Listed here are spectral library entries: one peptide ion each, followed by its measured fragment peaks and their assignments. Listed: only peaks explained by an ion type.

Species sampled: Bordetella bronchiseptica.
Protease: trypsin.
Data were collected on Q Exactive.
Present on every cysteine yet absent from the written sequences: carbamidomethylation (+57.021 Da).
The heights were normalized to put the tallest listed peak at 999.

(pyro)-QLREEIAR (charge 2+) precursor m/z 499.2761
#1 101.071 = 113 "immonium Q"
#2 102.056 = 147 "immonium E"
#3 112.087 = 215 "immonium R-NH3"
#4 158.092 = 244 "y1-NH3"
#5 175.119 = 999 "y1"
#6 197.128 = 281 "a2"
#7 207.113 = 66 "b2-H2O"
#8 229.129 = 63 "y2-NH3"
#9 246.156 = 129 "y2"
#10 359.240 = 181 "y3"
#11 488.281 = 88 "y4"
#12 617.325 = 164 "y5"
#13 639.309 = 221 "b5"
Confidence in the match: 99%